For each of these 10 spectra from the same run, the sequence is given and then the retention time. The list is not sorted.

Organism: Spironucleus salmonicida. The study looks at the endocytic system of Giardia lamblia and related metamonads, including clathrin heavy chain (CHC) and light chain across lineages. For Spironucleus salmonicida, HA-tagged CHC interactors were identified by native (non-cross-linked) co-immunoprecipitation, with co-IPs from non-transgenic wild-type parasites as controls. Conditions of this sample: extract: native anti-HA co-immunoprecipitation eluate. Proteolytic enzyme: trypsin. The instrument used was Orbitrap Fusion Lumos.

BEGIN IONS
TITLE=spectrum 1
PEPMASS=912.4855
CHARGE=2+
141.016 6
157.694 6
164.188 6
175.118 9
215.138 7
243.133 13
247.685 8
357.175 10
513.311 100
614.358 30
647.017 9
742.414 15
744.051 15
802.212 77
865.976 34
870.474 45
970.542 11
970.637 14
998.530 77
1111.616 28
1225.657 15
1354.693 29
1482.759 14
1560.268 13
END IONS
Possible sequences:
- ELVQENIQQQTPQIR 0.99
Interpreted peaks: 175.118 [y1], 513.311 [y4], 614.358 [y5], 742.414 [y6], 870.474 [y7], 998.530 [y8], 1111.616 [y9], 1225.657 [y10], 1354.693 [y11], 1482.759 [y12], 243.133 [b2], 215.138 [a2], 357.175 [internal-VQE]
Eluted at 22.8 min

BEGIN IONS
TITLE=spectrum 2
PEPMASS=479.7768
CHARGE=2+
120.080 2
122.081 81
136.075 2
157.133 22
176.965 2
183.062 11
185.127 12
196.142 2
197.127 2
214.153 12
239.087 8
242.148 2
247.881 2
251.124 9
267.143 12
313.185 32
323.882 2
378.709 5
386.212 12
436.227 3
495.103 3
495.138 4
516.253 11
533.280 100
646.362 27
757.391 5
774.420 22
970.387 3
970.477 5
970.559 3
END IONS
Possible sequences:
- AIQLPGGRF 0.99
Interpreted peaks: 436.227 [y4], 533.280 [y5], 267.143 [y5^2], 646.362 [y6], 774.420 [y7], 185.127 [b2], 313.185 [b3], 516.253 [y5-NH3], 757.391 [y7-NH3], 157.133 [a2], 214.153 [internal-IQ-CO], 242.148 [internal-IQ], 120.080 [F immonium]
Eluted at 26.9 min

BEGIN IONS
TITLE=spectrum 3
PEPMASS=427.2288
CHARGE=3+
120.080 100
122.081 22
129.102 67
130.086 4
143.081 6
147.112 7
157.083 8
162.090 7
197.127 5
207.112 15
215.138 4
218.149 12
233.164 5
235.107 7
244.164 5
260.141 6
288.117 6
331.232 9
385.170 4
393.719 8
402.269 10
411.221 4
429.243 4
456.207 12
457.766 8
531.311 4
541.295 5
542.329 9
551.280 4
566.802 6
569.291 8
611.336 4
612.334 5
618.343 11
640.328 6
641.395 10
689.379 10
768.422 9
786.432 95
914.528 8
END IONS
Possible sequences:
- FSMKPASEALAK 0.99
Interpreted peaks: 147.112 [y1], 218.149 [y2], 331.232 [y3], 402.269 [y4], 531.311 [y5], 618.343 [y6], 689.379 [y7], 786.432 [y8], 393.719 [y8^2], 914.528 [y9], 457.766 [y9^2], 566.802 [y11^2], 235.107 [b2], 129.102 [y1-H2O], 130.086 [y1-NH3], 768.422 [y8-H2O], 207.112 [a2], 260.141 [internal-MK], 288.117 [internal-ASE], 385.170 [internal-PASE], 456.207 [internal-PASEA], 569.291 [internal-PASEAL], 120.080 [F immonium]
Eluted at 21.2 min

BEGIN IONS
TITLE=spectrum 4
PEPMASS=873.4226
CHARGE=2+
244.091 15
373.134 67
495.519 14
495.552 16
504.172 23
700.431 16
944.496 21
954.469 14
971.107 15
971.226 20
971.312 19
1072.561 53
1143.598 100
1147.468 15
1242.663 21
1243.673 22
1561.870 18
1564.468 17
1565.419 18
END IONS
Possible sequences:
- DQEMVAQEDLLEAVR 0.99
Interpreted peaks: 700.431 [y6], 944.496 [y8], 1072.561 [y9], 1143.598 [y10], 1242.663 [y11], 244.091 [b2], 373.134 [b3], 504.172 [b4], 1243.673 [y11 13C]
Eluted at 30.0 min

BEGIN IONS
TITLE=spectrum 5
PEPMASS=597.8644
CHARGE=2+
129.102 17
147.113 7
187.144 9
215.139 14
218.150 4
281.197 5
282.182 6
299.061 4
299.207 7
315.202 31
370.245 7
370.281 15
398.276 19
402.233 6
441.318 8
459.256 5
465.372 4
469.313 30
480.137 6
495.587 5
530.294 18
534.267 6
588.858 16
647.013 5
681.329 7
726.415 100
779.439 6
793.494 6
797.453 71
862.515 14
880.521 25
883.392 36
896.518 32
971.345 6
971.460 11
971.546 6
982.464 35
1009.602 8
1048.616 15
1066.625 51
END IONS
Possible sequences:
- KGLVAPVAGSPAK 0.99
Interpreted peaks: 147.113 [y1], 218.150 [y2], 315.202 [y3], 402.233 [y4], 459.256 [y5], 530.294 [y6], 726.415 [y8], 797.453 [y9], 896.518 [y10], 1009.602 [y11], 1066.625 [y12], 299.207 [b3], 398.276 [b4], 469.313 [b5], 793.494 [b9], 880.521 [b10], 1048.616 [b12], 129.102 [y1-H2O], 779.439 [y9-H2O], 281.197 [b3-H2O], 282.182 [b3-NH3], 862.515 [b10-H2O], 370.281 [a4], 441.318 [a5], 588.858 [precursor-H2O^2]
Eluted at 18.4 min

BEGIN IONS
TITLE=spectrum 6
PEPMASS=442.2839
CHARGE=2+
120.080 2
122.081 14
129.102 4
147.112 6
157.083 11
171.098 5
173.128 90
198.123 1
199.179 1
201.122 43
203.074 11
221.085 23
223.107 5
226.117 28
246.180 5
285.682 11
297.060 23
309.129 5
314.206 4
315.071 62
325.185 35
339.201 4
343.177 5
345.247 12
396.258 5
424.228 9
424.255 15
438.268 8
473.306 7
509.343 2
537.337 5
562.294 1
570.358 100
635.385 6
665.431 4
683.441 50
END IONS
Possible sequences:
- SLLPQVVK 0.99
Interpreted peaks: 147.112 [y1], 246.180 [y2], 345.247 [y3], 473.306 [y4], 570.358 [y5], 285.682 [y5^2], 683.441 [y6], 201.122 [b2], 314.206 [b3], 129.102 [y1-H2O], 173.128 [a2], 198.123 [internal-PQ-CO], 226.117 [internal-PQ], 325.185 [internal-PQV], 339.201 [internal-LPQ], 424.255 [internal-PQVV], 438.268 [internal-LPQV]
Eluted at 26.2 min

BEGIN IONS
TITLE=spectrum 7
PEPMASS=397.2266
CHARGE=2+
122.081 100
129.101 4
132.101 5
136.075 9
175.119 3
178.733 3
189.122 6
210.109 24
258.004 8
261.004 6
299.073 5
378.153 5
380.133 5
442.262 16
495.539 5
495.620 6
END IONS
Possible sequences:
- KLAEYGL 0.98
Interpreted peaks: 132.101 [y1], 189.122 [y2], 442.262 [b4], 136.075 [Y immonium]
Eluted at 23.6 min

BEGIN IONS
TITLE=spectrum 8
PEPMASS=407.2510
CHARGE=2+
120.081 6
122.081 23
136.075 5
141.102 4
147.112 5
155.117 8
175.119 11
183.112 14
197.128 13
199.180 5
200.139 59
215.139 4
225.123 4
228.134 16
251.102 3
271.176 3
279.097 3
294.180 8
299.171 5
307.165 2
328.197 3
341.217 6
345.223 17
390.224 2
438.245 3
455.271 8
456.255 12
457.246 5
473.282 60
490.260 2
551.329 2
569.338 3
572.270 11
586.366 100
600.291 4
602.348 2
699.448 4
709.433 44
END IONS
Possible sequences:
- NLIQGIR 0.99
Interpreted peaks: 175.119 [y1], 345.223 [y3], 473.282 [y4], 586.366 [y5], 699.448 [y6], 228.134 [b2], 341.217 [b3], 271.176 [y2-NH3], 328.197 [y3-NH3], 455.271 [y4-H2O], 456.255 [y4-NH3], 569.338 [y5-NH3], 200.139 [a2], 299.171 [internal-IQG]
Eluted at 23.0 min

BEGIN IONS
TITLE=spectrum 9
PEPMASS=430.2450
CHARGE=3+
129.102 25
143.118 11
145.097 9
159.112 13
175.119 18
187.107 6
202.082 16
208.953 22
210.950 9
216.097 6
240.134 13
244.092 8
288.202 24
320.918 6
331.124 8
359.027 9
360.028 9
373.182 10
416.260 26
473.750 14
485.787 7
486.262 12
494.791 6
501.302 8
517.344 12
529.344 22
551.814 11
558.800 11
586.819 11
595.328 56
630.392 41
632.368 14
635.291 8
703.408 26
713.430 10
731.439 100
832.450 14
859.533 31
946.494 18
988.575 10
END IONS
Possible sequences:
- VSNEKTTLQIR 0.99
Interpreted peaks: 175.119 [y1], 288.202 [y2], 416.260 [y3], 529.344 [y4], 630.392 [y5], 731.439 [y6], 859.533 [y7], 988.575 [y8], 494.791 [y8^2], 551.814 [y9^2], 595.328 [y10^2], 187.107 [b2], 713.430 [y6-H2O], 485.787 [y8-H2O^2], 586.819 [y10-NH3^2], 159.112 [a2], 202.082 [internal-SN], 216.097 [internal-NE-CO], 244.092 [internal-NE], 331.124 [internal-SNE]
Eluted at 17.4 min

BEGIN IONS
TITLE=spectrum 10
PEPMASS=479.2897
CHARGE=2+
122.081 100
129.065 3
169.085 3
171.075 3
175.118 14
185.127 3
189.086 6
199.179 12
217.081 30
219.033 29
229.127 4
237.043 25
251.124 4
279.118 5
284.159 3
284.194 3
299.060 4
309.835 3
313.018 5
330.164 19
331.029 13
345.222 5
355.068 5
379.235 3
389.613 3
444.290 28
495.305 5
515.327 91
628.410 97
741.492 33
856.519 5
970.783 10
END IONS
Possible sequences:
- TDILAVVAR 0.99
Interpreted peaks: 175.118 [y1], 345.222 [y3], 444.290 [y4], 515.327 [y5], 628.410 [y6], 741.492 [y7], 856.519 [y8], 217.081 [b2], 330.164 [b3], 229.127 [y2-NH3], 189.086 [a2], 185.127 [internal-LA], 284.194 [internal-LAV]
Eluted at 28.3 min